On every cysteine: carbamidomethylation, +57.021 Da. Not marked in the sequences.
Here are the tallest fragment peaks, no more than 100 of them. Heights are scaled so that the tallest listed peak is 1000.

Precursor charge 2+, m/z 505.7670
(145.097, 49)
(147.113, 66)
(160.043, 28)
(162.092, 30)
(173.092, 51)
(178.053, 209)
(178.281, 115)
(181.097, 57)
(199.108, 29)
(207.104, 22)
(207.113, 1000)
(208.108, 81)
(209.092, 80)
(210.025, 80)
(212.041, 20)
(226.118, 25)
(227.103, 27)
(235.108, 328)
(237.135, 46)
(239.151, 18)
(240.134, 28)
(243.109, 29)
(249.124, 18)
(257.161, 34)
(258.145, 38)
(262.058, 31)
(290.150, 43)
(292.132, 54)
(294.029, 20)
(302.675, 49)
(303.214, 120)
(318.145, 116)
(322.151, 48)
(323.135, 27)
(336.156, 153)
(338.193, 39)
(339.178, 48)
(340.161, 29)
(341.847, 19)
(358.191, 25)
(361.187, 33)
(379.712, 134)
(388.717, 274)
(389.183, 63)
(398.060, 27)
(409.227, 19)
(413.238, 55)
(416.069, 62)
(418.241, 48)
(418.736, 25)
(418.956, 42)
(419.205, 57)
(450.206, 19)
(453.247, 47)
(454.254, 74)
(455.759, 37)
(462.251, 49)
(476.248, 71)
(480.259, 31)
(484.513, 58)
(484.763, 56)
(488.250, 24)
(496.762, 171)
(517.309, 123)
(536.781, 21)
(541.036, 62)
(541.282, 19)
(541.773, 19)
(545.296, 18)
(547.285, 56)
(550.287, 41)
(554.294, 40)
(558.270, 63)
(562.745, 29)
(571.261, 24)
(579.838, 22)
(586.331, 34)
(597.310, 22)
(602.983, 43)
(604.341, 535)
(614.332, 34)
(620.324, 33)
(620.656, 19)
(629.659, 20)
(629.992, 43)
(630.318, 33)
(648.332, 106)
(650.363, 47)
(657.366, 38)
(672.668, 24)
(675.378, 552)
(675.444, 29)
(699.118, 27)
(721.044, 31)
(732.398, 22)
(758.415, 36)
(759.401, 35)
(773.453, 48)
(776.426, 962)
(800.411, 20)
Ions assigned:
- y1, 147.113
- y2, 303.214
- y3, 418.241
- y4, 517.309
- y5, 604.341
- y5²⁺, 302.675
- y6, 675.378
- y6²⁺, 338.193
- y7, 776.426
- y7²⁺, 388.717
- y8²⁺, 462.251
- b2, 235.108
- b3, 336.156
- y5-H2O, 586.331
- y6-H2O, 657.366
- y7-H2O, 758.415
- y7-NH3, 759.401
- y7-H2O²⁺, 379.712
- y8-H2O²⁺, 453.247
- b3-H2O, 318.145
- b4-H2O, 389.183
- a2, 207.113
- p-H2O²⁺, 496.762
- internal-TA-CO, 145.097
- internal-TA, 173.092
- internal-ASV-H2O, 240.134
- internal-FT, 249.124
- internal-ASV, 258.145
Shortlist:
  SFTASVDRK	high
Formula: C43H71N13O15
Theoretical neutral mass: 1009.5193 Da
Share of listed intensity explained: 63%
Cleavages seen: 8 of 8
From protein: Nucleolar protein 11 (NOL11, Q9H8H0)
Residues: 206-214
Organism: Homo sapiens

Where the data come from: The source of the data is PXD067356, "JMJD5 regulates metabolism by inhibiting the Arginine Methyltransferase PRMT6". Organisms in this study: Homo sapiens and Mus musculus. Sample details: genotype: JMJD5 wild type. Proteolytic enzyme: trypsin. Instrument: Orbitrap Fusion Lumos; fragmentation: HCD.